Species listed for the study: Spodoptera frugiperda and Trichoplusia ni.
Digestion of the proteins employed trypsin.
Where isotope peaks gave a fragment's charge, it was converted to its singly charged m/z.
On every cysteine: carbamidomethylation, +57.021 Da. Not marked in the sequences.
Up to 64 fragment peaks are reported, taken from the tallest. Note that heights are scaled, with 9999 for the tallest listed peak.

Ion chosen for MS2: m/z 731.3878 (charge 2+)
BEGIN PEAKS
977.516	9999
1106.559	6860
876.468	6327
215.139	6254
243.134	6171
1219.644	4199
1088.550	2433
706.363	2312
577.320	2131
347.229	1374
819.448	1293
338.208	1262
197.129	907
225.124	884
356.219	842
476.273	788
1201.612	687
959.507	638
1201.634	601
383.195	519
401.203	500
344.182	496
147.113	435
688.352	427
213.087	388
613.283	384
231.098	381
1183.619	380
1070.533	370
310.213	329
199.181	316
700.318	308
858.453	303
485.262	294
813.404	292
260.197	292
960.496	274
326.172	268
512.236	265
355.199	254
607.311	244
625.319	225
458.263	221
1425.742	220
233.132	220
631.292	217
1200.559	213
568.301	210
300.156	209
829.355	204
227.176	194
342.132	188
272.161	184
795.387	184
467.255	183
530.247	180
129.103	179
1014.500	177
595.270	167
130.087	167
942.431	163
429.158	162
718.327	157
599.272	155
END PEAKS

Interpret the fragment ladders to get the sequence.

The precursor at m/z 731.3878 with charge 2+ has a neutral mass of 1460.761 Da.

y ions: C-terminus first, starting mass water plus a proton (19.018):
y1 147.113: +128.095 = K
y2 260.197: +113.084 = L/I
y3 347.229: +87.032 = S
y4 476.273: +129.044 = E
y5 577.320: +101.047 = T
y6 706.363: +129.043 = E
y7 819.448: +113.085 = L/I
y8 876.468: +57.020 = G
y9 977.516: +101.048 = T
y10 1106.559: +129.043 = E
y11 1219.644: +113.085 = L/I
Step from the last y ion to MH+: 242.12 = a gap, perhaps E + L/I, or K + N

b series, N-terminal residue first, counted from a proton (1.007):
b2 243.134: +242.127 = a gap, perhaps E + L/I, or K + N
b3 356.219: +113.085 = L/I
b4 485.262: +129.043 = E

That gives [gap 242.127]LETGLETESLK; these steps do not settle the rest. Each L may be isoleucine.

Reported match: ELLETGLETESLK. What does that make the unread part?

242.127 = EL (calculated 242.127)
The peptide's calculated mass is 1460.761 Da.

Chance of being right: 0.99
What each peak is: y_1-18 (129.103); y_1-17 (130.087); y_1 (147.113); int LL-28 (199.181); int ET-18 (213.087); a_2 (215.139); b_2-18 (225.124); int LL (227.176); int ET (231.098); b_2 (243.134); y_2 (260.197); int TGL (272.161); int GLE (300.156); int LET-18 (326.172); b_3-18 (338.208); int LET (344.182); y_3 (347.229); b_3 (356.219); int LETG (401.203); y_4-18 (458.263); b_4-18 (467.255); y_4 (476.273); b_4 (485.262); b_5-18 (568.301); y_5 (577.320); b_6-18 (625.319); y_6-18 (688.352); y_6 (706.363); y_7 (819.448); y_8-18 (858.453); y_8 (876.468); y_9-18 (959.507); y_9-17 (960.496); y_9 (977.516); y_10-18 (1088.550); y_10 (1106.559); y_11-18 (1201.634); y_11 (1219.644)